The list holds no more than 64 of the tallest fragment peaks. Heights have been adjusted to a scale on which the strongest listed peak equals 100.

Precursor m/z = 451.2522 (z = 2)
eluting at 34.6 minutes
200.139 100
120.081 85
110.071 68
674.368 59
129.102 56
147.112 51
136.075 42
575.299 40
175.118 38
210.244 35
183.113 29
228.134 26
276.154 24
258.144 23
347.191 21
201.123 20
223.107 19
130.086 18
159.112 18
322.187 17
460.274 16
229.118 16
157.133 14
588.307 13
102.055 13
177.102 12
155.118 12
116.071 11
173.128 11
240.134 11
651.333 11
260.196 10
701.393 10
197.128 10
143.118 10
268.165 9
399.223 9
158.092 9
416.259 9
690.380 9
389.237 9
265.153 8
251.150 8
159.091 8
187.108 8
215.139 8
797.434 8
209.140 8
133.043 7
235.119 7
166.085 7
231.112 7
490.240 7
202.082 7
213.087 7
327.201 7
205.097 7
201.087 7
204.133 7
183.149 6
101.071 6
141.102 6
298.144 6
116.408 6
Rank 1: NLVDLAEK 99%
Modified residues: none | Calculated mass: 900.4916 Da | Explained intensity: 39% | Bonds covered: 6 of 7 | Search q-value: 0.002 | Precursor neutral mass: 900.490 Da | Stretches of unproven order: N1-L2
Ion assignments: 102.06 = Imm-E, 129.10 = y1-H2O, 130.09 = y1-NH3, 147.11 = y1, 200.14 = a2, 228.13 = b2, 258.14 = y2-H2O, 276.15 = y2, 327.20 = b3, 347.19 = y3, 399.22 = int VDLA, 460.27 = y4, 575.30 = y5, 674.37 = y6

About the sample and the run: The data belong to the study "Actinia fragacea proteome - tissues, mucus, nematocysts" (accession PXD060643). Biological source: Actinia fragacea. Sample conditions: extract: SDT buffer protein extract, trypsin digest. Proteolysis was carried out with trypsin. The instrument in this experiment was Q Exactive HF; ions were fragmented by HCD.